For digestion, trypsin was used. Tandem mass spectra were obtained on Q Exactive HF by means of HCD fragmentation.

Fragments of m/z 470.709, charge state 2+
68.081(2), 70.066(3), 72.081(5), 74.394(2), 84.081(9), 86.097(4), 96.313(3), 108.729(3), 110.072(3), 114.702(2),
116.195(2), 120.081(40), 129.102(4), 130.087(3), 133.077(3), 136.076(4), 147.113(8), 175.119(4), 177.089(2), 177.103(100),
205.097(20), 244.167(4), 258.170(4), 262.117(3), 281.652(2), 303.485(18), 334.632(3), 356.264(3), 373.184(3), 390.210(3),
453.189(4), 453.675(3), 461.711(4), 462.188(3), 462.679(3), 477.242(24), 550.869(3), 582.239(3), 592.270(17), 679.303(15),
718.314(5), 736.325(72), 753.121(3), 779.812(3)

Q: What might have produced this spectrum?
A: GFGSDSNTR
Match confidence: very high, 99%

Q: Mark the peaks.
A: 177.103: a2 | 736.325: y7 | 120.081: F immonium | 477.242: y4 | 205.097: b2 | 592.270: y5 | 679.303: y6 | 718.314: y7-H2O | 175.119: y1 | 390.210: y3 | 262.117: b3 | 373.184: y3-NH3

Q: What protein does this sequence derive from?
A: RNA-binding protein 8A (tsu, Q9V535), residues 37 to 45.

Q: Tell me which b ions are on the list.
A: b2 and b3.

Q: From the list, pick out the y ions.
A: y1, y3, y4, y5, y6 and y7.